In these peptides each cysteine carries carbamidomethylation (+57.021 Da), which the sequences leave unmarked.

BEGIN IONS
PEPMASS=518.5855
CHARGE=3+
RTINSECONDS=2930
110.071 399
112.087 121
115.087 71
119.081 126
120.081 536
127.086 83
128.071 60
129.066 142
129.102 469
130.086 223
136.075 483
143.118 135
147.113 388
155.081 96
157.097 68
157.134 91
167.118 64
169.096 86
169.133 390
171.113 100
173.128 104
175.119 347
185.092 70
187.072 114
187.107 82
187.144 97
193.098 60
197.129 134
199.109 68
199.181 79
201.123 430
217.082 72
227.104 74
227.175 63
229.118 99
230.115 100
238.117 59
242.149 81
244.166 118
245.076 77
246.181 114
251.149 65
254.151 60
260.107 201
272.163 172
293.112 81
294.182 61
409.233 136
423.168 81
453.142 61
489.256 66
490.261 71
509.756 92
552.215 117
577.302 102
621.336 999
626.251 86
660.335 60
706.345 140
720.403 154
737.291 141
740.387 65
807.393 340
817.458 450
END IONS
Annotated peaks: 175.119 -> y1 +R | 621.336 -> y5 | 720.403 -> y6 +V | 817.458 -> y7 +P | 409.233 -> y7^2 | 260.107 -> b2 +VC | 423.168 -> b3 +Y | 552.215 -> b4 +E | 737.291 -> b6 +GQ | 254.151 -> internal PVG | 453.142 -> internal CYE | 112.087 -> imm(R-NH3) | 120.081 -> imm(F) | 136.075 -> imm(Y)
Possible peptides:
1. VCYEGQPVGEFIR [confident, 99%]
Elemental formula: C69H104N18O21S | Monoisotopic mass: 1552.7344 Da | Error: +0.2 ppm | Explained intensity: 37% | Bonds covered: 7 of 12 | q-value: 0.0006 | Protein: Glycerol-3-phosphate dehydrogenase [NAD(+)], cytoplasmic (Gpd1, P13707) | Species: Mus musculus | Order not fixed by the main ion series: V1-C2, G5-Q6, G9-I12

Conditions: Species in the dataset: Homo sapiens and Mus musculus. Conditions of this sample: strain: C57BL/6; material: cerebellum; genotype: wild type; extract: whole tissue lysate (8 M urea); method: Orbitrap Exploris 480. Protein cleavage by trypsin. The fragments were produced by HCD.